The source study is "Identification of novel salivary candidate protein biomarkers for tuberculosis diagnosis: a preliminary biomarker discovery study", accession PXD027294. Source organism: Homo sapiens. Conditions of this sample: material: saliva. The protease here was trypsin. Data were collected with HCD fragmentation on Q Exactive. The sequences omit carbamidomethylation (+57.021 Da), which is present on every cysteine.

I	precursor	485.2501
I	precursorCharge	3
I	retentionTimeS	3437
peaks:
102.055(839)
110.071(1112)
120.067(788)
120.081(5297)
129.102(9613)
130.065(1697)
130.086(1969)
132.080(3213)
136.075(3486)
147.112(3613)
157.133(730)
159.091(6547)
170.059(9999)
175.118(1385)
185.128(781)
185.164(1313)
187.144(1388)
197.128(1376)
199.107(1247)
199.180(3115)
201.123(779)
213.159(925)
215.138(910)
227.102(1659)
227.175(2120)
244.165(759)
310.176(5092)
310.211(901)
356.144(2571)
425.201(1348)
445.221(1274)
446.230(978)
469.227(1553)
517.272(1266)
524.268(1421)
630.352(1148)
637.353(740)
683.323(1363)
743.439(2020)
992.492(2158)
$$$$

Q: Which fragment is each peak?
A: {"147.11": "y1", "310.18": "y2", "425.20": "y3", "524.27": "y4", "637.35": "y5", "992.49": "y8", "129.10": "y1-H2O", "130.09": "y1-NH3", "445.22": "b3-NH3", "356.14": "internal PEE", "469.23": "internal PEEL", "683.32": "internal PEELVD", "102.06": "immonium E", "120.08": "immonium F", "136.08": "immonium Y", "159.09": "immonium W"}

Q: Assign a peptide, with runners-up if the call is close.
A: WFKPEELVDYK
Confidence: 99%

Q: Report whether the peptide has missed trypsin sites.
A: It has none.